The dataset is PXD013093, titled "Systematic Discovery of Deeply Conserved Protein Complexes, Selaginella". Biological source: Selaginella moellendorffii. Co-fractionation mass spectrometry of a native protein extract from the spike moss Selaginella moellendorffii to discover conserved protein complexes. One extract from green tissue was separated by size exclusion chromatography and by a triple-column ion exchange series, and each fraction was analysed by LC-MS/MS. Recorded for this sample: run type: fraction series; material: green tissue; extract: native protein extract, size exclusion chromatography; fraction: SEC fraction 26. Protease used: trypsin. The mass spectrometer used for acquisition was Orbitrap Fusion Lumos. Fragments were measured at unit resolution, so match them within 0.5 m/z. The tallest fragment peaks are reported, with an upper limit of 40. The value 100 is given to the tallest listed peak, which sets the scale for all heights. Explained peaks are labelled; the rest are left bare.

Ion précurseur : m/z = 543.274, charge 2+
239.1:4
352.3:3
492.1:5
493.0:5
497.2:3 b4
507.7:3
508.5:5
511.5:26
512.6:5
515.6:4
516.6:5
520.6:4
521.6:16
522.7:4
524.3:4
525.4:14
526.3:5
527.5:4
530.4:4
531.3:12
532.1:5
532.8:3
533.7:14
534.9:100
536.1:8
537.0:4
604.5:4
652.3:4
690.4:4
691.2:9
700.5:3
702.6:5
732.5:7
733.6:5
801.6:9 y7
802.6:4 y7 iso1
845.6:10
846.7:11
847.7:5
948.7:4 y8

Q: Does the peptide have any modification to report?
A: Yes, the peptide carries oxidation on M2.

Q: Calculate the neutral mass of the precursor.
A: Result 1084.533 Da; calc: (m/z − 1.00728) × 2.

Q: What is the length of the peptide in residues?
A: 9 residues long.

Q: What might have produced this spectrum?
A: HM(+15.99)VLEVEGR 0.99

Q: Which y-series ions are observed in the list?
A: y7 and y8.

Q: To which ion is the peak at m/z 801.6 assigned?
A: The ion observed at m/z 801.6 is y7. It represents the last 7 residues (VLEVEGR), charge 1+.

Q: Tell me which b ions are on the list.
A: b4.